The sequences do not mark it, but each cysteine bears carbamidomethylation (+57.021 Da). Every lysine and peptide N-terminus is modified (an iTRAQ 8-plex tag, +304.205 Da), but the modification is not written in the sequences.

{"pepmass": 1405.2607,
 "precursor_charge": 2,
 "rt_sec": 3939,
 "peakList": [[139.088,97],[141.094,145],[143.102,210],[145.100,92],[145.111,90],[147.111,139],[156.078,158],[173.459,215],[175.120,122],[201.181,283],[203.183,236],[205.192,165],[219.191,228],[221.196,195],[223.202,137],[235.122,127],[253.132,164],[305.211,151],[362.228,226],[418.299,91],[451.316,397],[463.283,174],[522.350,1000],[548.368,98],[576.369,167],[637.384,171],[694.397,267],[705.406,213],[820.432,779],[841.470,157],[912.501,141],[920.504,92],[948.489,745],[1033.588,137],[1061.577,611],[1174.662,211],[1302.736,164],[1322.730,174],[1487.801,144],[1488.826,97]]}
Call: GTLEDQIIQANPALEAFGN[Deamidated]AK
Conf.: 99%
Next best: none in contention
Mods: deamidation on N19 | Precursor error: -1.8 ppm | Precursor neutral mass: 2808.507 Da | Order not shown by the fragments: A10-N11, P12-E15
Annotated peaks:
305.211: intact tag
362.228: b1
451.316: y1
463.283: b2
522.350: y2
548.368: a3
576.369: b3
637.384: y3
694.397: y4
705.406: b4
820.432: b5
841.470: y5
912.501: y6
948.489: b6
1061.577: b7
1174.662: b8
1302.736: b9
1322.730: y10
1487.801: b11

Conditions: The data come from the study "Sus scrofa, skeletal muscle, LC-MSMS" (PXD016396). The material is from Sus scrofa domesticus. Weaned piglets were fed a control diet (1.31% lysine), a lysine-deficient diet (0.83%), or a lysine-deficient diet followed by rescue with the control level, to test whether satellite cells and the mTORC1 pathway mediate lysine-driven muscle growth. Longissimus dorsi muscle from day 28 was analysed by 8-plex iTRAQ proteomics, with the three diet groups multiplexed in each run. Sample conditions: run type: fraction series; strain: Duroc x Landrace x Large White crossbred; material: longissimus dorsi skeletal muscle; multiplexed diets: control (1.31% lysine), lysine deficiency (0.83% lysine), lysine rescue, pooled reference; fraction: 12. Cleavage enzyme: trypsin. These are HCD spectra acquired on Orbitrap Fusion.